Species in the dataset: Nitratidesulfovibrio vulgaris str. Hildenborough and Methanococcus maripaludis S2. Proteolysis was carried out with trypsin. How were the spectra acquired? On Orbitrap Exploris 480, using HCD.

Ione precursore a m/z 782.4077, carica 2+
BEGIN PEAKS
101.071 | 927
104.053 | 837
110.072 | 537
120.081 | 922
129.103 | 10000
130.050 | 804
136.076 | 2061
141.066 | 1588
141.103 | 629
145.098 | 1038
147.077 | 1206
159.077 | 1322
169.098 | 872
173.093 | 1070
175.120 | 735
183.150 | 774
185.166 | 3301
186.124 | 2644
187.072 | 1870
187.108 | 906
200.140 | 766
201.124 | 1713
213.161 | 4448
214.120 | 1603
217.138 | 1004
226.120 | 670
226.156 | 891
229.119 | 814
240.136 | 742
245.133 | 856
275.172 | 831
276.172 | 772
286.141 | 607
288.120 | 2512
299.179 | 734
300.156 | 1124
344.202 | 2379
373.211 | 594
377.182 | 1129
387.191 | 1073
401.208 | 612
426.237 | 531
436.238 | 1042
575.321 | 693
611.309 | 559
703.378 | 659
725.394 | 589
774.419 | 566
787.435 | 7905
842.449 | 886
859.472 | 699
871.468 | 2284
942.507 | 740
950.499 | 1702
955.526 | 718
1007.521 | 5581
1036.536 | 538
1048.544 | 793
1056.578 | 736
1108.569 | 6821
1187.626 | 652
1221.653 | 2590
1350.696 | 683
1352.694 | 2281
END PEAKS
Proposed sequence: NVYMTLGN[Ammonia-loss]LAAATNK [0.30]; alternatively anything else [0.70]
Observed mass: 1562.801 Da
Fragment ions: 575.321 (y(6)) | 842.449 (y(9)) | 955.526 (y(10)) | 1056.578 (y(11)) | 1187.626 (y(12)) | 1350.696 (y(13)) | 725.394 (y(14)(2+)) | 214.120 (b(2)) | 377.182 (b(3)) | 129.103 (y(1)-H2O) | 344.202 (y(3)-H2O) | 186.124 (a(2)) | 104.053 (M immonium) | 136.076 (Y immonium)